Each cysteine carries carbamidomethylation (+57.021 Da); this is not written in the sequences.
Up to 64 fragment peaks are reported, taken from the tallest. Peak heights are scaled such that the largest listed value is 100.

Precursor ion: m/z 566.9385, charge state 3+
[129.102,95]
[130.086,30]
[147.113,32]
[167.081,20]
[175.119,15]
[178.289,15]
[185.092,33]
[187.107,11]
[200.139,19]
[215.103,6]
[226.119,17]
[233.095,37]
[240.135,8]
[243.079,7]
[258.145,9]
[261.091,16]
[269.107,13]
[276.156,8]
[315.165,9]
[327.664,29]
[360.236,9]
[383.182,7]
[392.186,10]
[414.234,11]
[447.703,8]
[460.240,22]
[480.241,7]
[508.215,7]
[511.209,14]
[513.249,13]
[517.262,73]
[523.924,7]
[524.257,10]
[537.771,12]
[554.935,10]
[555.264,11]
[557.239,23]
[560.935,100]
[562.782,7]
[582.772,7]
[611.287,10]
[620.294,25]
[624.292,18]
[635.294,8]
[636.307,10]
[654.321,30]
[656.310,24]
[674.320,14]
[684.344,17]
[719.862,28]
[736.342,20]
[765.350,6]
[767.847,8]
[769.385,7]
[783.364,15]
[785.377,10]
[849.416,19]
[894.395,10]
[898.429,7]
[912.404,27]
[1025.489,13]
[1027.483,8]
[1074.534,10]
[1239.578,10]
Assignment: EMAKDVIEEHGPSEK (confidence 0.99)
Modified residues: none
Chemical formula: C71H115N19O27S
Calculated monoisotopic mass: 1697.7931 Da
Error: +0.4 ppm
Intensity explained: 82%
Observed mass: 1697.794 Da
Stretches of unproven order: K4-D5, P12-S13
Explained peaks:
147.113  y1
276.156  y2
460.240  y4
517.262  y5
654.321  y6
327.664  y6(2+)
783.364  y7
392.186  y7(2+)
912.404  y8
1025.489  y9
513.249  y9(2+)
562.782  y10(2+)
684.344  y12(2+)
719.862  y13(2+)
480.241  y13(3+)
785.377  y14(2+)
523.924  y14(3+)
261.091  b2
674.320  b6
1239.578  b11
620.294  b11(2+)
129.102  y1-H2O
130.086  y1-NH3
258.145  y2-H2O
636.307  y6-H2O
765.350  y7-H2O
383.182  y7-H2O(2+)
894.395  y8-H2O
447.703  y8-H2O(2+)
243.079  b2-H2O
557.239  b5-H2O
656.310  b6-H2O
769.385  b7-H2O
898.429  b8-H2O
1027.483  b9-H2O
582.772  b10-H2O(2+)
611.287  b11-H2O(2+)
767.847  b14-H2O(2+)
233.095  a2
560.935  p-H2O(3+)
167.081  int(PS-H2O)
185.092  int(PS)
187.107  int(DV-CO)
200.139  int(AK)
215.103  int(DV)
315.165  int(AKD)
414.234  int(AKDV)
524.257  y14(3+) M+1
Probable co-eluting peptide: MHNQIPQITCDGKR/3 at m/z 566.61, with y1 175.119, b2 269.107, y3 360.236, b4 511.209, b5 624.292, y5 635.294, y6 736.342, y9 1074.534

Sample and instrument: Sample source (organism): Mus musculus. The sample: material: chromatoid body from testis; genotype: control (Smg6 floxed, Ngn3-Cre negative); extract: DDX4 immunoprecipitation (chromatoid body isolation). The protein sample was treated with trypsin for digestion. The instrument in this experiment was LTQ Orbitrap Elite; ions were fragmented by HCD.